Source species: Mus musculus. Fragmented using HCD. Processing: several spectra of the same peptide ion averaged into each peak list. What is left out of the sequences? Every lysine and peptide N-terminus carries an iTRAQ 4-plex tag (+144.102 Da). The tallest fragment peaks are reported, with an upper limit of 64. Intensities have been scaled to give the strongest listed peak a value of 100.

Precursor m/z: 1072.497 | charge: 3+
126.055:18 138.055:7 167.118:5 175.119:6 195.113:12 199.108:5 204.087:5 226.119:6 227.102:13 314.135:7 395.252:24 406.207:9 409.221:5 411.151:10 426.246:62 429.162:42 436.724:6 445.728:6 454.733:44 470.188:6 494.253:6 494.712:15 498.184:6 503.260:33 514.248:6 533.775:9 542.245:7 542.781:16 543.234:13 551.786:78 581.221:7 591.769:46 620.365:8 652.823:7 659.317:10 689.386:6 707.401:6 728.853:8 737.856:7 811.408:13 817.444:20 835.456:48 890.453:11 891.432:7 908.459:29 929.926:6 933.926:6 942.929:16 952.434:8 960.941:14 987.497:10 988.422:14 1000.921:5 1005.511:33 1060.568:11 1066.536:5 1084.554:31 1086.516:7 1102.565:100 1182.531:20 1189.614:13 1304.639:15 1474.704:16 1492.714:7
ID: IHPQSQPQEDTS(+79.97)PESDIPPPPNSSPPGR - 55% or IHPQSQPQEDTSPES(+79.97)DIPPPPNSSPPGR - 30% or IHPQSQPQEDT(+79.97)SPESDIPPPPNSSPPGR - 10%
Source protein: Neutrophil cytosol factor 2 (Ncf2, O70145)
Species: Mus musculus
Assigned peaks for the leading candidate:
* 1102.57 = y11
* 551.79 = y11++
* 426.25 = y4
* 835.46 = b6
* 454.73 = y9++
* 429.16 = internal-PESD
* 1005.51 = y10
* 503.26 = y10++
* 1084.55 = y11-H2O
* 908.46 = y9
* 395.25 = b2
* 817.44 = b6-H2O
* 542.78 = y11-H2O++
* 1474.70 = b12-H3PO4
* 1304.64 = b10
* 227.10 = internal-PE
* 811.41 = y8
* 1189.61 = b9
* 195.11 = internal-PP
* 1060.57 = b8
* 890.45 = y9-H2O
* 987.50 = y10-H2O
* 406.21 = y8++
* 620.37 = b4
* 652.82 = b10++
* 542.25 = internal-PESDI
* 737.86 = b12-H3PO4++
* 314.14 = internal-PES
* 891.43 = y9-NH3
* 445.73 = y9-H2O++
* 226.12 = internal-PQ
* 470.19 = internal-PQED
* 494.25 = y10-H2O++
* 707.40 = b5
* 175.12 = y1
* 689.39 = b5-H2O
* 1000.92 = b16++
* 167.12 = internal-PP-CO
* 199.11 = internal-PE-CO
* 409.22 = y4-NH3